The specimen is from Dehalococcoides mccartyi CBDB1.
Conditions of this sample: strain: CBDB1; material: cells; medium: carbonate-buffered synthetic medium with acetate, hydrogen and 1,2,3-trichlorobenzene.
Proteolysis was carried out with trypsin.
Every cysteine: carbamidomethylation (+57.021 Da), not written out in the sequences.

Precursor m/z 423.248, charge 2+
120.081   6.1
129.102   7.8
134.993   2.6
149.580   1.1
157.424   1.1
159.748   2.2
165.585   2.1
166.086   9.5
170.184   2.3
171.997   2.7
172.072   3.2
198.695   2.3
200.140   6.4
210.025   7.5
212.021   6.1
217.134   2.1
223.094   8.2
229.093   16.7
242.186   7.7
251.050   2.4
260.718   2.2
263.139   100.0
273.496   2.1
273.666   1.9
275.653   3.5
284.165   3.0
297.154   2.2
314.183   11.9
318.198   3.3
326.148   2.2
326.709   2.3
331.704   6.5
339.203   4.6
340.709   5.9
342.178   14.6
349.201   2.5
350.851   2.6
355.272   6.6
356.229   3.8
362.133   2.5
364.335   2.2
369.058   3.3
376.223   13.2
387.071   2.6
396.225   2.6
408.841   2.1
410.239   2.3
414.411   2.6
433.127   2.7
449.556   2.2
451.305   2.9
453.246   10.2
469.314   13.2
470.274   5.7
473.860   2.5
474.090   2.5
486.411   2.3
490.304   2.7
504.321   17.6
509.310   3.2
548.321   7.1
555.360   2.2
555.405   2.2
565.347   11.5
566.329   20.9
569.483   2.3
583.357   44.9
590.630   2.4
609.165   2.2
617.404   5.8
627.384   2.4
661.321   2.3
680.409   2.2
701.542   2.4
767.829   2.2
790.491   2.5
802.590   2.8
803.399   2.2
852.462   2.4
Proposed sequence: GGNLKLPF (secure, 99%)
Molecular formula: C40H64N10O10
Bonds covered: 5 of 7
Precursor neutral mass: 844.481 Da
Order not fixed by the main ion series: G1-N3
Matched peaks:
m/z 263.139: y2+
m/z 583.357: b6+
m/z 566.329: b6-NH3+
m/z 504.321: y4+
m/z 229.093: b3+
m/z 342.178: b4+
m/z 376.223: y3+
m/z 469.314: int(NLKL)
m/z 314.183: a4+
m/z 565.347: b6-H2O+
m/z 453.246: b5-NH3+
m/z 166.086: y1+
m/z 242.186: int(LK)
m/z 355.272: int(LKL)
m/z 331.704: b7-H2O++
m/z 120.081: imm(F)
m/z 340.709: b7++
m/z 617.404: y5+
m/z 470.274: b5+
m/z 356.229: int(NLK)
m/z 172.072: int(GN)
m/z 680.409: b7+
m/z 555.360: a6+